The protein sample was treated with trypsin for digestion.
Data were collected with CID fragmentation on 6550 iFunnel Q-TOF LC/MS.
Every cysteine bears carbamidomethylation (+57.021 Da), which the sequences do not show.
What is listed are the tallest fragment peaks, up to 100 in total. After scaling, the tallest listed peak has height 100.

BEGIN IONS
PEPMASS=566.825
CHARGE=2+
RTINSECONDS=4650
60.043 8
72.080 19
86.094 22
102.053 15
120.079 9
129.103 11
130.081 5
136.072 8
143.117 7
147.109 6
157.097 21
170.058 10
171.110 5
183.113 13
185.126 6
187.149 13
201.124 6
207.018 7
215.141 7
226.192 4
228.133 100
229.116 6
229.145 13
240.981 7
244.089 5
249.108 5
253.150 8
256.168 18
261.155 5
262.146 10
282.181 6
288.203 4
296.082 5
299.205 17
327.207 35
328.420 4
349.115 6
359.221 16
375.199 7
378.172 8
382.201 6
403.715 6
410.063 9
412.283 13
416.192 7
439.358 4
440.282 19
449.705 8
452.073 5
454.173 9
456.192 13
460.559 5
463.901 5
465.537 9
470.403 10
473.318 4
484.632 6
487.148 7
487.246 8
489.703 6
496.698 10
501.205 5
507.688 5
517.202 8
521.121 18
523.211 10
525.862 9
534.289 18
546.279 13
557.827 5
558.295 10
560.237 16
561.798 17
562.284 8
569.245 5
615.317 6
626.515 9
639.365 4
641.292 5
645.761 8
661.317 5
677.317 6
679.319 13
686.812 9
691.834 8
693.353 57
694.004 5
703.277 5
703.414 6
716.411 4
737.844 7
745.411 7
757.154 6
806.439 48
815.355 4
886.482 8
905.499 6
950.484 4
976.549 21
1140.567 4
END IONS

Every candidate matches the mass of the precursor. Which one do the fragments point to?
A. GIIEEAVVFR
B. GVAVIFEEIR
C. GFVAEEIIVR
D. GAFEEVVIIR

Candidate B. The b and y ions that match come to 1 for A, 11 for B, 1 for C and 1 for D.

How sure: near certain
Annotation: 228.13 b(3), 693.35 y(5), 806.44 y(6), 327.21 b(4), 86.09 imm L/I, 976.55 y(8), 157.10 b(2), 440.28 b(5), 72.08 imm V, 299.21 a(4), 546.28 y(4), 129.10 a(2), 120.08 imm F, 905.50 y(7), 557.83 p-H2O²⁺, 716.41 b(7), 288.20 y(2)